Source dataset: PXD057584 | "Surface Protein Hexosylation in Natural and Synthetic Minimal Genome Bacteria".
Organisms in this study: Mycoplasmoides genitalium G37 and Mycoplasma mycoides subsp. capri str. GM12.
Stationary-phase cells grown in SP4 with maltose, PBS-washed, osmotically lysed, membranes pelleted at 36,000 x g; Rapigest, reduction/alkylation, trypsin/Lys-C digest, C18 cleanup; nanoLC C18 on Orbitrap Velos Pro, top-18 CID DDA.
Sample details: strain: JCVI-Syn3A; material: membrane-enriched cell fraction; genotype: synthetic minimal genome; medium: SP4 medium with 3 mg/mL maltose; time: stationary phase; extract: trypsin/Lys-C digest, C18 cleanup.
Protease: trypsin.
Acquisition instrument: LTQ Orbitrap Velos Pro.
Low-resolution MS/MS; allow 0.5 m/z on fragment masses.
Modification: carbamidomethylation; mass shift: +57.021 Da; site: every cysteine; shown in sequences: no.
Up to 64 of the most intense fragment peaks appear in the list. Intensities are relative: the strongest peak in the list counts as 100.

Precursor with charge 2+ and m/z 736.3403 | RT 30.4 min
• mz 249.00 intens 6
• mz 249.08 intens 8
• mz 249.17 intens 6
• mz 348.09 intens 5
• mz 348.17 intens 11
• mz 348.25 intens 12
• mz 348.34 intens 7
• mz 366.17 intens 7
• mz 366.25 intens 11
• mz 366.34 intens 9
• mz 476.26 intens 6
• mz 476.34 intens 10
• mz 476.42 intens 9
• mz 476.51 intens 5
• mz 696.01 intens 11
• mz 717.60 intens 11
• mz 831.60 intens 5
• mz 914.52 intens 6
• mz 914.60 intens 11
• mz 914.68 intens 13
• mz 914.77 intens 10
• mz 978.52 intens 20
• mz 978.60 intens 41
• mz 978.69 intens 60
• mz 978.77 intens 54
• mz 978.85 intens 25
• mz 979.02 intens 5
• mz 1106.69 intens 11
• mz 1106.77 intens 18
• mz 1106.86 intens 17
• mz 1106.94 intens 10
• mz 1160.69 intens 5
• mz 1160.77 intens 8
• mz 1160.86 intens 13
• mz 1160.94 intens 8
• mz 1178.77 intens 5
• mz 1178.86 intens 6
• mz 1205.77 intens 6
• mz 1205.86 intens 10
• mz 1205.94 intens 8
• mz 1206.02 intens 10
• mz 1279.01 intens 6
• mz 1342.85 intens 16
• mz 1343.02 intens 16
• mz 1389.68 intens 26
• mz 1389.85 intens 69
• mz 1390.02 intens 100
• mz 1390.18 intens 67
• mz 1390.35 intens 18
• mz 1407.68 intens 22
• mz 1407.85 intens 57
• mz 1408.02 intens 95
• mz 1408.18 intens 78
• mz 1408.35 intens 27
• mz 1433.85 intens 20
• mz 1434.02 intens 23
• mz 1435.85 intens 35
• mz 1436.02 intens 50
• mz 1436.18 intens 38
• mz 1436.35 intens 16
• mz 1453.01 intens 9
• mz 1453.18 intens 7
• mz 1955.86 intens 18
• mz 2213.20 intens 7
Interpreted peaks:
| m/z | ion |
|---|---|
| 249.17 | b2-H2O |
| 348.25 | b3-H2O |
| 366.25 | b3 |
| 476.34 | b4-H2O |
| 831.60 | b7-H2O |
| 978.69 | y8 |
| 1106.77 | y9 |
| 1160.86 | b10-H2O |
| 1178.86 | b10 |
| 1206.02 | y10 |
| 1343.02 | y11 |
Best candidate: EHVKPEEAEEM(+15.99)K 90%
Precursor mass error: -0.0 ppm; Explained intensity: 12%; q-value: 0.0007; Precursor neutral mass: 1470.666 Da; Residues the ladder does not order: P5-E10, M11-K12